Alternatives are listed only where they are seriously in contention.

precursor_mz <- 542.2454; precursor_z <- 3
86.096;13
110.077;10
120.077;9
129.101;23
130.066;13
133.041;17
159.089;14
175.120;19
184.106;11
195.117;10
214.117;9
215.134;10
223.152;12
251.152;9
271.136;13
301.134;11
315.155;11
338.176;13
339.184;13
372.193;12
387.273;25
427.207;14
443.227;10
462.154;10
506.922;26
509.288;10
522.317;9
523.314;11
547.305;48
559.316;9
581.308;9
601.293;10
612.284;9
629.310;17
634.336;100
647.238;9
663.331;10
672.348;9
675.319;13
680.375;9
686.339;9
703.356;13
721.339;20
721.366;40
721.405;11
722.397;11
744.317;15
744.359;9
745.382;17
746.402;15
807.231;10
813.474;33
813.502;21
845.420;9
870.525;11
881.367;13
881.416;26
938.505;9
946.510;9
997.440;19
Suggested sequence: KEGQWDC(+57.02)SSC(+57.02)LVR
Match confidence: near certain, 99%
Modifications: carbamidomethylation on C7 and carbamidomethylation on C10 | Calculated monoisotopic mass: 1623.7134 Da | Error: +0.6 ppm | Bonds covered: 7 of 12 | Observed mass: 1623.714 Da
What each peak is: immonium L/I 86.096, y1 175.120, b5²⁺ 315.155, y3 387.273, b4 443.227, y4 547.305, b5-NH3 612.284, b5 629.310, y5 634.336, y6-H2O 703.356, y6 721.366

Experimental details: The sample analysed here came from Homo sapiens. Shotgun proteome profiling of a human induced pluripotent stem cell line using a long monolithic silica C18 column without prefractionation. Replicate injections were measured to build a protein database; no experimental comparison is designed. Experimental condition: material: induced pluripotent stem cells; strain: 32R1-P32. The peptides come from proteins digested with trypsin. The measurements were made on TripleTOF 5600.